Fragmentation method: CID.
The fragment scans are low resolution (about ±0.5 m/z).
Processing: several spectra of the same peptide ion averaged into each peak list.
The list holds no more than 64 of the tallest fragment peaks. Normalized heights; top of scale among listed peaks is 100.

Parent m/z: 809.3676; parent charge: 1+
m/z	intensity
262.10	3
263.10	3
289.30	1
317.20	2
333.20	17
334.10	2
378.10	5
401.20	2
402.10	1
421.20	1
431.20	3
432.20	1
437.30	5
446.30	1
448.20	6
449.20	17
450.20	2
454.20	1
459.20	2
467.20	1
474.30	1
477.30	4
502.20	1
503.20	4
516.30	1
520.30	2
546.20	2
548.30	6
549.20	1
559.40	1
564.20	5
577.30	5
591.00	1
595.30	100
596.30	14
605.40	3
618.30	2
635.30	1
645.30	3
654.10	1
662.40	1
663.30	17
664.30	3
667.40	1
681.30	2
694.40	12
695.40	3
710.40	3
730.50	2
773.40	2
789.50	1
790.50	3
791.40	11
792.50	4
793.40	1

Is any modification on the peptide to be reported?
No, none.

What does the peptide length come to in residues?
A total of 7 residues.

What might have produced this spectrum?
1. VDFDADK, probability 99%

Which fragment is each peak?
* 333.20 = y3
* 448.20 = y4
* 449.20 = a4
* 595.30 = y5
* 596.30 = y5 13C
* 645.30 = b6-H2O
* 663.30 = b6
* 664.30 = b6 13C
* 791.40 = precursor-H2O

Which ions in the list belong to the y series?
y3, y4 and y5.

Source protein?
Large ribosomal subunit protein uL1 (rplA, P0A7L0), residues 178 to 184.

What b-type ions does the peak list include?
b6.